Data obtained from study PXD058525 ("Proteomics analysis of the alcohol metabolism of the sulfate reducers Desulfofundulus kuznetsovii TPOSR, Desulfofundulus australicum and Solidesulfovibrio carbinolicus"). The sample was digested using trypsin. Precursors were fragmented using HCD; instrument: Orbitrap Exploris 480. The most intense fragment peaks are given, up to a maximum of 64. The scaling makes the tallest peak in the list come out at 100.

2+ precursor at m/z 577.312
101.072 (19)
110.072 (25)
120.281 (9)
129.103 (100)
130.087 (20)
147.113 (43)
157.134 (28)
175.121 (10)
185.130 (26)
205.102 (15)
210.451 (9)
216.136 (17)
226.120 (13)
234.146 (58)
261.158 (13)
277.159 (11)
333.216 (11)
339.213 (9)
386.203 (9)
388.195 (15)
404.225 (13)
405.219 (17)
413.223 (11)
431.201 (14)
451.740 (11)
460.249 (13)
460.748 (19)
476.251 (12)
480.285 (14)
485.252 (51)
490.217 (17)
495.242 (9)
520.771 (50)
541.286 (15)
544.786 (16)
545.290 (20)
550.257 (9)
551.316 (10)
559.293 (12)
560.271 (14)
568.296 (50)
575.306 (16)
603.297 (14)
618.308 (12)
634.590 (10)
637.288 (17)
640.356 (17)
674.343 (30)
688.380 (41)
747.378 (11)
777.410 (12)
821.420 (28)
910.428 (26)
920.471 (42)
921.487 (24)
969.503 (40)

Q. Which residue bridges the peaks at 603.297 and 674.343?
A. The gap amounts to 71.046; the matching residue is alanine (A) at residue mass 71.037.

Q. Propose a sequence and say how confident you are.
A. LASGHHAFVSK 0.99

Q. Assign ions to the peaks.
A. 110.07 immonium H, 129.10 y1-H2O, 130.09 y1-NH3, 147.11 y1, 157.13 a2, 185.13 b2, 216.14 y2-H2O, 234.15 y2, 333.22 y3, 404.23 y7-H2O 2+, 405.22 internal AFVS, 413.22 y7 2+, 451.74 b9-H2O 2+, 460.75 b9 2+, 476.25 y9-H2O 2+, 480.29 y4, 485.25 y9 2+, 520.77 y10 2+, 551.32 y5, 568.30 parent-H2O 2+, 575.31 a6, 603.30 b6, 674.34 b7, 688.38 y6, 821.42 b8, 920.47 b9, 969.50 y9

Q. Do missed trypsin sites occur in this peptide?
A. Missed sites: 0.